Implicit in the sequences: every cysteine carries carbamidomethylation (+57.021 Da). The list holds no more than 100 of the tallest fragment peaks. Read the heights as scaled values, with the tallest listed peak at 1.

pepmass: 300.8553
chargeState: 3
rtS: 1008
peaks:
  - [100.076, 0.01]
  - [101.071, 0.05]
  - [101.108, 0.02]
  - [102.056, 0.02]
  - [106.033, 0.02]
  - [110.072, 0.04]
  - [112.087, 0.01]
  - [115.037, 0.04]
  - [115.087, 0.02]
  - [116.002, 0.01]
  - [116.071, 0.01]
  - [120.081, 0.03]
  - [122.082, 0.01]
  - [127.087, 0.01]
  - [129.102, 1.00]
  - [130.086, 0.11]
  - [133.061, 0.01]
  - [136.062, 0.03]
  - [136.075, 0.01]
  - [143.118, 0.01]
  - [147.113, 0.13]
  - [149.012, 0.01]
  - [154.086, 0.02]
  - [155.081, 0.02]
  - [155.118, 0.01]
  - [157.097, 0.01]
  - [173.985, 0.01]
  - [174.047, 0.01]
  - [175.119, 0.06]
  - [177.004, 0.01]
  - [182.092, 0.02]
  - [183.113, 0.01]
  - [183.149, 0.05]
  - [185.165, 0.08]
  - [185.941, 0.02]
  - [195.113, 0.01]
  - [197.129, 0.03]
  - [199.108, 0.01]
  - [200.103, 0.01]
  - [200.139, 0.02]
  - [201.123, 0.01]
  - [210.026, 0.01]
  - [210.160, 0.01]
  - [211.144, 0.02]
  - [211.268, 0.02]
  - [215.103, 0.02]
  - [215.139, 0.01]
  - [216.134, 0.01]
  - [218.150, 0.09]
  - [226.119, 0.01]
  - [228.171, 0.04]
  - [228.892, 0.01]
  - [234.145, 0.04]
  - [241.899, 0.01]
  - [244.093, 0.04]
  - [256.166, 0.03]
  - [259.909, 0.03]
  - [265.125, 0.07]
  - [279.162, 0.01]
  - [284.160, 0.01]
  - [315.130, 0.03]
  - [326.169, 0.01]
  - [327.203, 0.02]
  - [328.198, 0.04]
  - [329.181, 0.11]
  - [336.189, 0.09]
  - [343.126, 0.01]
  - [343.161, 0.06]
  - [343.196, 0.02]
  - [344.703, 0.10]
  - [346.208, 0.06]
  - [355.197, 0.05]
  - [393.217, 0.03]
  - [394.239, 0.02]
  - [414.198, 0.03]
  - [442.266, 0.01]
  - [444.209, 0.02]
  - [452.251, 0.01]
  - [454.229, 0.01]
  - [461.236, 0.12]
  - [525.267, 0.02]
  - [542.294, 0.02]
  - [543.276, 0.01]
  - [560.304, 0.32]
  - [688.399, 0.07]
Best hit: LVKVDQAK (0.99)
Mods: none
Formula: C40H73N11O12
Mass error: +0.1 ppm
Intensity explained: 68%
Bond coverage: 7 of 7
Organism: Macrostomum lignano
Neutral mass: 899.544 Da
Labelled peaks: imm. Q = 101.071, imm. K = 101.108, y1-H2O = 129.102, y1-NH3 = 130.086, y1 = 147.113, a2 = 185.165, y2-H2O = 200.139, y2-NH3 = 201.123, y2 = 218.150, int. DQA = 315.130, y3-H2O = 328.198, y3-NH3 = 329.181, y6-NH3 2+ = 336.189, int. VDQ = 343.161, int. KVD = 343.196, y6 2+ = 344.703, y3 = 346.208, y7 2+ = 394.239, int. VDQA = 414.198, int. VKVD = 442.266, y4-NH3 = 444.209, y4 = 461.236, y5-H2O = 542.294, y5-NH3 = 543.276, y5 = 560.304, y6 = 688.399

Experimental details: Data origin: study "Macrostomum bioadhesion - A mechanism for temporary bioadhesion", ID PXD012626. The sample was prepared from Macrostomum lignano. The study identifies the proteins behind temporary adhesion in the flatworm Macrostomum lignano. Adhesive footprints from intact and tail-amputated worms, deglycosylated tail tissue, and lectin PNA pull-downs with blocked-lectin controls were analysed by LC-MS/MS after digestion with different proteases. Experimental condition: strain: DV1. Proteins were subjected to digestion with trypsin. Fragmentation: HCD; instrument: Q Exactive.